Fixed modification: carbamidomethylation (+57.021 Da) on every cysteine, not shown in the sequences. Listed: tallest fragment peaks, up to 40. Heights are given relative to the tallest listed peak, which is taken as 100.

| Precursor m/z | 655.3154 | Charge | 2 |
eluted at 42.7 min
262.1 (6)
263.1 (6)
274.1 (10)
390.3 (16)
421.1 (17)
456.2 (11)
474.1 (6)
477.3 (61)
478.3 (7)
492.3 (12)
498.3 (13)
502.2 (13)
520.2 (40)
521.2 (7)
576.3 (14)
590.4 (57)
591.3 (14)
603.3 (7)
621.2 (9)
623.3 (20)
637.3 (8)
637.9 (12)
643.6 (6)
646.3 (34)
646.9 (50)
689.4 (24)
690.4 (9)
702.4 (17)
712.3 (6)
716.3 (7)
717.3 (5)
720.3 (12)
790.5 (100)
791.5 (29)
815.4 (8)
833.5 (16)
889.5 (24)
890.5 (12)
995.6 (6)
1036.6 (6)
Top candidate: TGDM(ox)VTVISGADK [near certain]
Formula: C53H92N14O22S
Calculated mass: 1308.6231 Da
Cleavages seen: 9 of 12
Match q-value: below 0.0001
From protein: KOW domain-containing protein (AB1Y20_008694, A0AB34IRV6)
Precursor neutral mass: 1308.616 Da
Order taken from the database: T1-G2, G10-A11, D12-K13
Peak assignments:
  262.1 y2
  274.1 b3
  390.3 y4
  421.1 b4
  477.3 y5
  478.3 y5 isotope
  492.3 a5
  502.2 b5-H2O
  520.2 b5
  521.2 b5 isotope
  576.3 y11++
  590.4 y6
  591.3 y6 isotope
  603.3 b6-H2O
  621.2 b6
  646.3 precursor-H2O++
  689.4 y7
  690.4 y7 isotope
  702.4 b7-H2O
  720.3 b7
  790.5 y8
  791.5 y8 isotope
  815.4 b8-H2O
  833.5 b8
  889.5 y9
  890.5 y9 isotope
  1036.6 y10

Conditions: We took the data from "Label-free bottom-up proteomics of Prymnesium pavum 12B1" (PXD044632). The sample was prepared from Prymnesium parvum. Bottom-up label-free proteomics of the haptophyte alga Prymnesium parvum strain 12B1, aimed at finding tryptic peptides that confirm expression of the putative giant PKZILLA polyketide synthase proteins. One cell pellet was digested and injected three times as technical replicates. Sample conditions: strain: 12B1; material: lyophilized cell pellet; extract: tryptic peptides (urea/SDS lysate). Digest: trypsin. Peptides were fragmented with CID and the spectra were recorded on Orbitrap Fusion. Fragment m/z values are accurate only to about 0.5.